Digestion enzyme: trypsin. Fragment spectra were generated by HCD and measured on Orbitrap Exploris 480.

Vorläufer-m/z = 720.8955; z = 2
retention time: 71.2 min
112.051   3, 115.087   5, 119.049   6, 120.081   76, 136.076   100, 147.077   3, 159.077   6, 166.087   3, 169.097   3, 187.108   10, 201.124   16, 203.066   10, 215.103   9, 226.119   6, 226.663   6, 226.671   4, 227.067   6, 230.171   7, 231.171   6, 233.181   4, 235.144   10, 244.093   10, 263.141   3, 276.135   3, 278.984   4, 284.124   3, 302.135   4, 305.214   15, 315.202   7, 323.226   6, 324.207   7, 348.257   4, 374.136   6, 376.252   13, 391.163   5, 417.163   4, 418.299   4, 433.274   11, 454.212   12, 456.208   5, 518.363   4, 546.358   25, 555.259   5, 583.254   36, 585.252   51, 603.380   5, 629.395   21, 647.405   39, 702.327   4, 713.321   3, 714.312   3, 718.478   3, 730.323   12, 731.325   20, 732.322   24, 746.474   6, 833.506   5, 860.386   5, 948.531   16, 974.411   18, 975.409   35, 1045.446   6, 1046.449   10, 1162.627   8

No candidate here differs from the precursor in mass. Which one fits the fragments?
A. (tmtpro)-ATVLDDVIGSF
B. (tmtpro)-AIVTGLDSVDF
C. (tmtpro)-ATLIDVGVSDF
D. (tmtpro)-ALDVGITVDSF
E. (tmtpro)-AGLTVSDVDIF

Chosen: E ((tmtpro)-AGLTVSDVDIF). The matched b and y ions number 2 for A, 3 for B, 2 for C, 2 for D and 9 for E.

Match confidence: 99%
Peak labels: 120.081 = imm(F); 166.087 = y1; 284.124 = int. VSD-H2O; 302.135 = int. VSD; 305.214 = intact tag; 348.257 = a1; 376.252 = b1; 417.163 = int. SDVD; 433.274 = b2; 518.363 = a3; 546.358 = b3; 629.395 = b4-H2O; 647.405 = b4; 718.478 = a5; 746.474 = b5; 833.506 = b6; 948.531 = b7; 1162.627 = b9